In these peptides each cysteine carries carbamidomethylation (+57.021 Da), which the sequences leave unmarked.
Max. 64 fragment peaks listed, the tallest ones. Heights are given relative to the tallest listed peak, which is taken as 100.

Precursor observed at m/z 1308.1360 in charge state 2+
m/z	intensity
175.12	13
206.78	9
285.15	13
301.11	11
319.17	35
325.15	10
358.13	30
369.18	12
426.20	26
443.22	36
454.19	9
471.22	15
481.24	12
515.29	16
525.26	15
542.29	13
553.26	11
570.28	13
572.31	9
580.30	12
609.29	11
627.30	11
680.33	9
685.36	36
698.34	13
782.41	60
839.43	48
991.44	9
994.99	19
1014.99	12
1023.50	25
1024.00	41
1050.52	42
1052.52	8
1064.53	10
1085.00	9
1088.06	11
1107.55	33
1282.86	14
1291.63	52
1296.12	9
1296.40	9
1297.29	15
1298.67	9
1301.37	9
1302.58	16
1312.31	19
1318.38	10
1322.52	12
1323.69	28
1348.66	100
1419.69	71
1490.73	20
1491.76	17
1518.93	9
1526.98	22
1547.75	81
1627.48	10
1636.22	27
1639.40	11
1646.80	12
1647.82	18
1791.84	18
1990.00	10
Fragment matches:
y1 175.12
y3 319.17
y5 515.29
y6 572.31
y7 685.36
y8 782.41
y9 839.43
y11 1050.52
y12 1107.55
y14 1291.63
y15 1348.66
y16 1419.69
y17 1490.73
y18 1547.75
y19 1646.80
y23++ 994.99
y24++ 1023.50
b3 301.11
b4 358.13
b5 471.22
b6 570.28
b7 627.30
y24-NH3++ 1014.99
y25-NH3++ 1064.53
b5-NH3 454.19
b6-NH3 553.26
b7-H2O 609.29
a5 443.22
a6 542.29
int NGI 285.15
int GPP(+15.99)G 325.15
y24++ M+1 1024.00
ID: GENGIVGPTGSVGAAGPSGPNGPP(+15.99)GPVGSR
Conf.: strong, 90%
Modifications: oxidation on P24; Molecular formula: C109H175N35O40; Monoisotopic mass: 2614.2736 Da; Mass error: -6.2 ppm; Bonds covered: 20 of 29; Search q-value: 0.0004; Precursor neutral mass: 2614.257 Da

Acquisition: The enzyme used for digestion was trypsin. MS/MS acquired on LTQ Orbitrap Velos.